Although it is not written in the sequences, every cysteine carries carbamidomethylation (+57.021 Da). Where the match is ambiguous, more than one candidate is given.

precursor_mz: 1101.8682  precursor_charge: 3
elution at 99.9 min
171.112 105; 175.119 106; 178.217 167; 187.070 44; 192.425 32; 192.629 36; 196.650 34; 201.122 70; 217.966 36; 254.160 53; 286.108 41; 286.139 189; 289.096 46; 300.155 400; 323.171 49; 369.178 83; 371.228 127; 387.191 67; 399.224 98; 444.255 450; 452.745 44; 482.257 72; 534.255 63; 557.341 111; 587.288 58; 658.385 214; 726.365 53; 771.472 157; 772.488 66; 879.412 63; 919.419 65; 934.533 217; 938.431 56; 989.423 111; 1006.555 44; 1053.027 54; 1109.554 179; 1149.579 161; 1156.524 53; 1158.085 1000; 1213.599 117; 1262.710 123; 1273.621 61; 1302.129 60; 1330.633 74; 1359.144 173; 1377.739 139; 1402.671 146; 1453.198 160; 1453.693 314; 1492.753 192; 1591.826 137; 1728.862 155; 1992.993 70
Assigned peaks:
m/z 175.119: y1
m/z 444.255: y4
m/z 557.341: y5
m/z 658.385: y6
m/z 771.472: y7
m/z 934.533: y8
m/z 1262.710: y11
m/z 1377.739: y12
m/z 1492.753: y13
m/z 1591.826: y14
m/z 1728.862: y15
m/z 1992.993: y17
m/z 1109.554: y19^2
m/z 1158.085: y20^2
m/z 1302.129: y22^2
m/z 1330.633: y23^2
m/z 1359.144: y24^2
m/z 1402.671: y25^2
m/z 1453.198: y26^2
m/z 171.112: b2
m/z 300.155: b3
m/z 399.224: b4
m/z 989.423: b10
m/z 1149.579: y20-17^2
m/z 1213.599: y21-17^2
m/z 482.257: b5-18
m/z 371.228: a4
m/z 187.070: int(GE)
m/z 201.122: int(VT)
m/z 286.139: int(GEV)
m/z 289.096: int(CQ)
m/z 323.171: int(QPP)
m/z 1453.693: y26^2 iso1
Hits:
1. IGEVTSGGCQPPQTYHVDDTNLYLTIPTAR (confidence 99%)
Modifications: only the fixed ones
Elemental formula: C143H223N39O49S
Calculated mass: 3302.5878 Da
Share of listed intensity explained: 82%
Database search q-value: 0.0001
From protein: Retinol-binding protein 3 (RBP3, P10745)
Residues: 1167-1196
Measured neutral mass: 3302.583 Da

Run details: Origin (species): Homo sapiens. Conditions of this sample: material: retinal pigment epithelium, organelle-enriched fraction; clinical group: early AMD (Minnesota Grading System stage 2). The enzyme used for digestion was trypsin. The experiment used Orbitrap Fusion Lumos as its mass spectrometer.